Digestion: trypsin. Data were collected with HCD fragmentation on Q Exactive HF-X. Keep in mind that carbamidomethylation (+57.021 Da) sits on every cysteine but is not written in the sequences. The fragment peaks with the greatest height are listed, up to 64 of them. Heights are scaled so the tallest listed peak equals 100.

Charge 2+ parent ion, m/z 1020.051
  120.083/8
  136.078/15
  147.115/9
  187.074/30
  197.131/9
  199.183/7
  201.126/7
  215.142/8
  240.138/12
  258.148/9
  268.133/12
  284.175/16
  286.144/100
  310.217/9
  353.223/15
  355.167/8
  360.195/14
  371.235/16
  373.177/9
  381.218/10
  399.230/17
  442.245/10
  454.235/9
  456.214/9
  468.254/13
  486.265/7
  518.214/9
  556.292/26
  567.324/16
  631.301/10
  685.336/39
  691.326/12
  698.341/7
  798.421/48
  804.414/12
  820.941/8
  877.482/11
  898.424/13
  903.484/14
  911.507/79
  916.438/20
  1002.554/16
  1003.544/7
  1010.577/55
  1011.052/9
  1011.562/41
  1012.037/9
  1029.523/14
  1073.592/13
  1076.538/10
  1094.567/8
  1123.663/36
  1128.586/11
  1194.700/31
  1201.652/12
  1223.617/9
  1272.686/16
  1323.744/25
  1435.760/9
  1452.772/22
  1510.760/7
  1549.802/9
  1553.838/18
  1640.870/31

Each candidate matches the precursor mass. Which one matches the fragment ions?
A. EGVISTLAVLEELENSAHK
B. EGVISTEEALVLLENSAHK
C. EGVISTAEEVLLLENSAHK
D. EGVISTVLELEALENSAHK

It's B: EGVISTEEALVLLENSAHK. Count the b and y ions that match: 15 for A, 22 for B, 19 for C and 15 for D.

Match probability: 99%
Marked peaks:
147.115,y1
284.175,y2
442.245,y4
556.292,y5
685.336,y6
798.421,y7
911.507,y8
1010.577,y9
1123.663,y10
1194.700,y11
1323.744,y12
1553.838,y14
1640.870,y15
820.941,y15++
877.482,y16++
187.074,b2
286.144,b3
399.230,b4
486.265,b5
916.438,b9
1029.523,b10
1128.586,b11
1435.760,y13-NH3
268.133,b3-H2O
381.218,b4-H2O
468.254,b5-H2O
698.341,b7-H2O
898.424,b9-H2O
258.148,a3
371.235,a4
1011.052,prec-H2O++
201.126,internal IS